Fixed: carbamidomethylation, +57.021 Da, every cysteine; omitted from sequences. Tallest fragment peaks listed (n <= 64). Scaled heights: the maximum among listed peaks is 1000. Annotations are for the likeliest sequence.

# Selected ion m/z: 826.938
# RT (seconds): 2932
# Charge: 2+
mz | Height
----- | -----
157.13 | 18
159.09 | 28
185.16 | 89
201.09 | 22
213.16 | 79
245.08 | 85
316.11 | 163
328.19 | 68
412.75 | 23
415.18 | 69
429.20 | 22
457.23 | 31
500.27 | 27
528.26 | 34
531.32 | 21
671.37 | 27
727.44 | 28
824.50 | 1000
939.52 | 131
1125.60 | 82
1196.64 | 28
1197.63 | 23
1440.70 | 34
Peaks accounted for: y5 = 531.32; y7 = 727.44; y8 = 824.50; y8 2+ = 412.75; y9 = 939.52; y10 = 1125.60; y11 = 1196.64; y13 = 1440.70; b2 = 213.16; b3 = 328.19; b4 = 457.23; b5 = 528.26; a2 = 185.16; int EA = 201.09; int DE = 245.08; int DEA = 316.11; int VDEA = 415.18; imm(W) = 159.09
Suggested sequence: IVDEAWDPPVSLGVR
Estimated confidence: 99%
Alternative assignments: none in contention
Elemental formula: C75H117N19O23 | Calculated mass: 1651.8570 Da | Explained intensity: 95% | Bonds covered: 8 of 14 | Protein: DinB-like domain-containing protein (RAM_15300, A0A9R0U8E6) | Organism: Amycolatopsis mediterranei | Observed mass: 1651.861 Da | Order not shown by the fragments: I1-V2, P9-V10, S11-R15

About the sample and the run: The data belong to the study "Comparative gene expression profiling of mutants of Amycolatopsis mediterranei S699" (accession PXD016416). Material from Amycolatopsis mediterranei S699 was analysed. Proteome profiling compares wild type Amycolatopsis mediterranei S699 with the mutant DCO#34, which produces 24-desmethylrifamycin B, at 42 h and 96 h of growth to study how rifamycin and its analog are made. A strain that does not produce the analog serves as negative control. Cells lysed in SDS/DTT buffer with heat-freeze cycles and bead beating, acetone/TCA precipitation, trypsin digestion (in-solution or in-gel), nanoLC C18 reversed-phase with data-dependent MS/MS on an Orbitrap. Sample conditions: material: cells. The digest was prepared with trypsin. Measurements were performed with Q Exactive as the instrument.